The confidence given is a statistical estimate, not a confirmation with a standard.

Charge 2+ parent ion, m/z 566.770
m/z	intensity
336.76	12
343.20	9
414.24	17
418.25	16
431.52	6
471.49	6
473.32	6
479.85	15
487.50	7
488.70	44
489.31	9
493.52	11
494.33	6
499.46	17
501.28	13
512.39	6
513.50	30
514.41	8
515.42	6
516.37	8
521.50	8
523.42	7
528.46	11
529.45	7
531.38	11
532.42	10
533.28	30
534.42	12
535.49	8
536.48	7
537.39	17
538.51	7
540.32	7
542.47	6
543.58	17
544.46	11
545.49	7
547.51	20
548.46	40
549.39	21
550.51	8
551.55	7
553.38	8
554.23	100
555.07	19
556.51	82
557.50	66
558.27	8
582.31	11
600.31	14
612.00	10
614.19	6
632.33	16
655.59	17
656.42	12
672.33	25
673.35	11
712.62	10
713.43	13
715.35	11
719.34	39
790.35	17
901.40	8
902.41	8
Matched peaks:
343.20  b3
414.24  b4
418.25  y4
473.32  a5
488.70  y9++
501.28  b5
533.28  y5
534.42  y5 isotope
582.31  b6-H2O
600.31  b6
632.33  y6
715.35  b7
719.34  y7
790.35  y8
901.40  b9
Assignment: GVWASVDGEGR 99%
Formula: C48H73N15O17
Bonds covered: 7 of 10
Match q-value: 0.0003
Neutral mass: 1131.525 Da
Order taken from the database: G1-V2, G8-E9, G10-R11

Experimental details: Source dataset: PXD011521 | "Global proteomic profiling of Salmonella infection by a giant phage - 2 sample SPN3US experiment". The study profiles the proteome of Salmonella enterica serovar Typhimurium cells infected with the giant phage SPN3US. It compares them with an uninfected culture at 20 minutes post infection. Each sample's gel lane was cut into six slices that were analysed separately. Protein cleavage by trypsin. The peptides were measured on LTQ Orbitrap Velos. MS2 resolution: low (0.5 m/z tolerance).